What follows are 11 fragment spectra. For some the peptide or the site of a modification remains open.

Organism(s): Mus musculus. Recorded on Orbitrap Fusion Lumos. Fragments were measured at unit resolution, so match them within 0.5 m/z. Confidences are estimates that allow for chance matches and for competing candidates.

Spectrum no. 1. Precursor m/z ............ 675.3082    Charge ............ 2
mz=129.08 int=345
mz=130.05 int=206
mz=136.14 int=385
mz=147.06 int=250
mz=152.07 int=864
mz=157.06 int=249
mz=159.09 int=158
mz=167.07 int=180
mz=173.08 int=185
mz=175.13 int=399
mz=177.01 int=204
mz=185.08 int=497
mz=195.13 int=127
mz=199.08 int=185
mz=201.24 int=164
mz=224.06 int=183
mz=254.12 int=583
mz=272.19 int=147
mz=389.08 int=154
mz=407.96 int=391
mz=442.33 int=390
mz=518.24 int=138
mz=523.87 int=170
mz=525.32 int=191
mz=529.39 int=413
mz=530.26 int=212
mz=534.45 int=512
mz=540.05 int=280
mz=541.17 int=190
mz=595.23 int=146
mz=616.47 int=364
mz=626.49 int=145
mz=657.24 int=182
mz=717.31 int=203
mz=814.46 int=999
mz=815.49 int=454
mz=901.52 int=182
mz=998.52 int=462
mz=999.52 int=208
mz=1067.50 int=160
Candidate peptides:
1) SPS[Phospho]PSPTSPGSLR - 90%
2) SPSPS[Phospho]PTSPGSLR - 10%
Positional isomers that this scan does not fully resolve.
Assignments (first sequence): a2 or y1-H2O at 157.06, b2-H2O at 167.07, y1 at 175.13, b2 at 185.08, b3-H3PO4 at 254.12, y8++ at 407.96, b5-H2O at 518.24, y5 at 529.39, y11-H3PO4++ at 534.45, y6 at 616.47, precursor-H3PO4++ at 626.49, y7 at 717.31, y8 at 814.46, y8 isotope at 815.49, y9 at 901.52, y10 at 998.52, y10 isotope at 999.52, y11-H3PO4 at 1067.50

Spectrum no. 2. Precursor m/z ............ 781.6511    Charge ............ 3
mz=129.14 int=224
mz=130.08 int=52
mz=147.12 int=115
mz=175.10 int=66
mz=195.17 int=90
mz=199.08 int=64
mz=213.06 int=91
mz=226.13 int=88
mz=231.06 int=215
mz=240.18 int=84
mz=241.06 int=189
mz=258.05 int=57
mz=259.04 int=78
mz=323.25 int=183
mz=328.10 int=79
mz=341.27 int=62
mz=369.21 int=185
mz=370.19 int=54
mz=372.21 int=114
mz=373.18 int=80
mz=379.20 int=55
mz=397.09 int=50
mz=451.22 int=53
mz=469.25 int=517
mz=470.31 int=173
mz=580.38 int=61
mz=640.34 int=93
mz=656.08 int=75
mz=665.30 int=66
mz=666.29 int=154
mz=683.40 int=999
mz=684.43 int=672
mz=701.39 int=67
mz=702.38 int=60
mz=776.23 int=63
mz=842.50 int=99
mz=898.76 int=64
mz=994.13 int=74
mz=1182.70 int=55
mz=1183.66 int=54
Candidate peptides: no confident match

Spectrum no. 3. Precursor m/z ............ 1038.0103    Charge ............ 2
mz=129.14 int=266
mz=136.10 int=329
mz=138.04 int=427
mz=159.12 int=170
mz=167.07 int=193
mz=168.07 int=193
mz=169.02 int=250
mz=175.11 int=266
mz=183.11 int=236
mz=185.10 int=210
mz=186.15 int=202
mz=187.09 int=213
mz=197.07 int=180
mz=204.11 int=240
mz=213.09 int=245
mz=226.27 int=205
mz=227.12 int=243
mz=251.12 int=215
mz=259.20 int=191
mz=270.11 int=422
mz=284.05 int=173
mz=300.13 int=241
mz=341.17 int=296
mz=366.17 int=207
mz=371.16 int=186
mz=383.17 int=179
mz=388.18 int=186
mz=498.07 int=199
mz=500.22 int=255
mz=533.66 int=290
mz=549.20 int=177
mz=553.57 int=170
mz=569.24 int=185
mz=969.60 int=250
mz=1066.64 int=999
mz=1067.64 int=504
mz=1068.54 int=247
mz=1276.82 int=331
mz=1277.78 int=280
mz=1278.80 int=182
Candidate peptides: unidentified

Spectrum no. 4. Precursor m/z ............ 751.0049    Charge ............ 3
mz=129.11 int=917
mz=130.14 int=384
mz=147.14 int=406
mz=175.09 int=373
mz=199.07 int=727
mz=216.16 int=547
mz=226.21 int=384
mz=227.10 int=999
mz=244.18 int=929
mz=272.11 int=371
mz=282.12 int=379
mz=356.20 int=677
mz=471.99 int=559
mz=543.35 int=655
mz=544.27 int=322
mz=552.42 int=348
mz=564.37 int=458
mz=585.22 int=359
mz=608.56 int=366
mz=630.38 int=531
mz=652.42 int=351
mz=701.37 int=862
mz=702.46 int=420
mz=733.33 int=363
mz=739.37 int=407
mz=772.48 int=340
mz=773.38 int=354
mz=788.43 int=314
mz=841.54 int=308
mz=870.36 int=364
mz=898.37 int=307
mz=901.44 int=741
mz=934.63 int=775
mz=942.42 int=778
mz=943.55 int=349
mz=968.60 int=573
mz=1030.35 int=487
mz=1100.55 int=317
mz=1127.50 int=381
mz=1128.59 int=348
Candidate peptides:
1) SS[Phospho]PKEEVASEPEEAASPTTPK - 60%
2) S[Phospho]SPKEEVASEPEEAASPTTPK - 20%
3) SSPKEEVAS[Phospho]EPEEAASPTTPK - 15%
Positional isomers that this scan does not fully resolve.
Assignments (first sequence): y1-H2O at 129.11, y1 at 147.14, y2-H2O at 226.21, a2 or y2-NH3 at 227.10, y2 at 244.18, y5 at 543.35, y11++ at 564.37, y6 at 630.38, y7 at 701.37, y7 isotope at 702.46, b7-H3PO4 at 739.37, y8 at 772.48, y9 at 901.44, y11 at 1127.50

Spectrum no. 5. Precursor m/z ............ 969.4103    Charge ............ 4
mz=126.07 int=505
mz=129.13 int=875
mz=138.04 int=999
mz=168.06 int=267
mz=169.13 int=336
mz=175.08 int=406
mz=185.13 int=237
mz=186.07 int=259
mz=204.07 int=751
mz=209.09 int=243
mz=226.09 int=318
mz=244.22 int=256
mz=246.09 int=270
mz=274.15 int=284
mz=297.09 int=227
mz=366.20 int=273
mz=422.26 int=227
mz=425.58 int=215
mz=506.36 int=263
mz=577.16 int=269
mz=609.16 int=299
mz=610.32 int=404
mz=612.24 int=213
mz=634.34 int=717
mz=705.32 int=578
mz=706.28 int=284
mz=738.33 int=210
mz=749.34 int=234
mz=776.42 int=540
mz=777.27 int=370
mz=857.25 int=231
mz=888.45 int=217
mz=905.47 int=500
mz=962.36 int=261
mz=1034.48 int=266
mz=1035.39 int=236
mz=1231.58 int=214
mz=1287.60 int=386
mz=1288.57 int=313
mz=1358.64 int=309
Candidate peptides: none found

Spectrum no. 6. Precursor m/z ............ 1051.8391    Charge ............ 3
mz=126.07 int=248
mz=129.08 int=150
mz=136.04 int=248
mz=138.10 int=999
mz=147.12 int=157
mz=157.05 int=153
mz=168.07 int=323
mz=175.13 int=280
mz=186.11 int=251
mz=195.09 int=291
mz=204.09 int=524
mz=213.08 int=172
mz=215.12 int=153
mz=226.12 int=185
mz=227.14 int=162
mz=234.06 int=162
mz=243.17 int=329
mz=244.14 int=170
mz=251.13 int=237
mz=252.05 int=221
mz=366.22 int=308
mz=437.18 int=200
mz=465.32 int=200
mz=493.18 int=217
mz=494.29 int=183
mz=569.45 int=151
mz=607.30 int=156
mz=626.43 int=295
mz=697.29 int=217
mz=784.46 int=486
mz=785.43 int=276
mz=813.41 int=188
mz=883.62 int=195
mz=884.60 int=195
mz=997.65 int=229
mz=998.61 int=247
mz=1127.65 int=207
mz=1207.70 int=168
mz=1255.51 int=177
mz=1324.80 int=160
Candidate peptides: none found

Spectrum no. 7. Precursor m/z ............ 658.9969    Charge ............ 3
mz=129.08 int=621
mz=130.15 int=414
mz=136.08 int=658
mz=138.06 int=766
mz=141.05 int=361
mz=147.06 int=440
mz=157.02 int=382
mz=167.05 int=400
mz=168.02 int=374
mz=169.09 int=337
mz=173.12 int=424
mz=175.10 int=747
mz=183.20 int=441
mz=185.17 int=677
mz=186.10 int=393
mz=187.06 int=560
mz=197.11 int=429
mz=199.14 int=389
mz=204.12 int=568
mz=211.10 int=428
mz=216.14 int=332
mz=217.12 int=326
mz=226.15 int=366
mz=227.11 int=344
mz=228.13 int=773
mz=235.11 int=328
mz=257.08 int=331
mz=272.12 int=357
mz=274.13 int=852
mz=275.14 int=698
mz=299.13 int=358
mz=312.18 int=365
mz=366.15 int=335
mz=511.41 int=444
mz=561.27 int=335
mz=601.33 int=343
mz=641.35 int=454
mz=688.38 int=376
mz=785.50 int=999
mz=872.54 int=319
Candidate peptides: not identified

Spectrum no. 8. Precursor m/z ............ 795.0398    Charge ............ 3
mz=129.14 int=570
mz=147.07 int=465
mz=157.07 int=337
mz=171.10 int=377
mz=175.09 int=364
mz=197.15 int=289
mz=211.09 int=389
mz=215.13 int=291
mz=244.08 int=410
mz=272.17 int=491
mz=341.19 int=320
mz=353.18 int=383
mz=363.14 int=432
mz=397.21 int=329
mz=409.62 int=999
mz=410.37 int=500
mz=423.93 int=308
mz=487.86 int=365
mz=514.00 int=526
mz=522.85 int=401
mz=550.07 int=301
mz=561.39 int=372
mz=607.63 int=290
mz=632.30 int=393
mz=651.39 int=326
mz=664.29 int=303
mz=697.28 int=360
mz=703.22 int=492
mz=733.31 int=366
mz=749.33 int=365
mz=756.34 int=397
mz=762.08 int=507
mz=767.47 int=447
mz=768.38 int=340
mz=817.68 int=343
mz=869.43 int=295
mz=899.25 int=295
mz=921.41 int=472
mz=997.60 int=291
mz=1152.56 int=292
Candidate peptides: unassigned

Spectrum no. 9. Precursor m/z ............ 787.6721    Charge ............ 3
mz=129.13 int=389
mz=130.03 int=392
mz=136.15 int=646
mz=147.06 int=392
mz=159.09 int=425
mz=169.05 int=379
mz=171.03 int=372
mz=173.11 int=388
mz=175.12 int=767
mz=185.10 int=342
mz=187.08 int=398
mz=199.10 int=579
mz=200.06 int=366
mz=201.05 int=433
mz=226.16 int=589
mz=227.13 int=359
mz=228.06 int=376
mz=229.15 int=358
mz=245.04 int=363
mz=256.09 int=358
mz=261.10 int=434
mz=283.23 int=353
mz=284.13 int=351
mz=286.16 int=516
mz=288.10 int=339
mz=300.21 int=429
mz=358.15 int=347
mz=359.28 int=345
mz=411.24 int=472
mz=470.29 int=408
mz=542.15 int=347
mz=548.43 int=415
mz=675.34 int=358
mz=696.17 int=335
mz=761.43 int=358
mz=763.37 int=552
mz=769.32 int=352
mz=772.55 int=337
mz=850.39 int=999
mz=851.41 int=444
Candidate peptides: no peptide assigned

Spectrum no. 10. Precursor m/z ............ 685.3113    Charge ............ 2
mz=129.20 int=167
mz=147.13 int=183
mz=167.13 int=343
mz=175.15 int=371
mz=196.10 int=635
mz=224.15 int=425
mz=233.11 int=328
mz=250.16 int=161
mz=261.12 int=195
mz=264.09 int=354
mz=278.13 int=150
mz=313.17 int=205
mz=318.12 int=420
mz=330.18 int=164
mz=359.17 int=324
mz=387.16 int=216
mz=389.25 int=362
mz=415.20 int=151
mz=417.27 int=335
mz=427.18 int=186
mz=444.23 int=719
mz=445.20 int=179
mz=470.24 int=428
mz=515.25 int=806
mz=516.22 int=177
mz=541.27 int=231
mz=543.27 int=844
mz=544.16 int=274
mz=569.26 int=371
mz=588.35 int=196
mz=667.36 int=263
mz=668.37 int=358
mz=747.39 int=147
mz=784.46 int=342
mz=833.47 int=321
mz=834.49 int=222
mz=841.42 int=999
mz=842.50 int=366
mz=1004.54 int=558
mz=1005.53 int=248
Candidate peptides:
1) TS[Phospho]PYGVPGSPATR - 75%
2) T[Phospho]SPYGVPGSPATR - 25%
Positional isomers that this scan does not fully resolve.
Assignments (first sequence): y1 at 175.15, y3-NH3 at 330.18, y4-NH3 at 427.18, y4 at 444.23, y4 isotope at 445.20, y6 at 588.35, y7-H2O or b6-H2O at 667.36, y8 at 784.46, y9 at 841.42, y9 isotope at 842.50, y10 at 1004.54, y10 isotope at 1005.53

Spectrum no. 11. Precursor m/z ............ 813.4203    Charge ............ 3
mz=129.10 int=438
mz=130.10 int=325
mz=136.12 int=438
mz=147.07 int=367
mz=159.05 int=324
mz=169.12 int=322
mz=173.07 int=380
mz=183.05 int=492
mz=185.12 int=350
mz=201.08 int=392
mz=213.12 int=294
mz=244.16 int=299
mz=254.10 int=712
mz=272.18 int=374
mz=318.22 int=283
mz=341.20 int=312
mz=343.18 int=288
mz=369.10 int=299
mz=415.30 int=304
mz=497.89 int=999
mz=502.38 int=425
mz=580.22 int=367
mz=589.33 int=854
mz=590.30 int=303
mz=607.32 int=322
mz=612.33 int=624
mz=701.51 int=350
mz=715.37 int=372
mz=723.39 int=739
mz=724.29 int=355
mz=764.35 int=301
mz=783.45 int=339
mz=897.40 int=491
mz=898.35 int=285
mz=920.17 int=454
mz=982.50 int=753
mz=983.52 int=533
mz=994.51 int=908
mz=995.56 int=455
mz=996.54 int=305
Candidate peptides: none found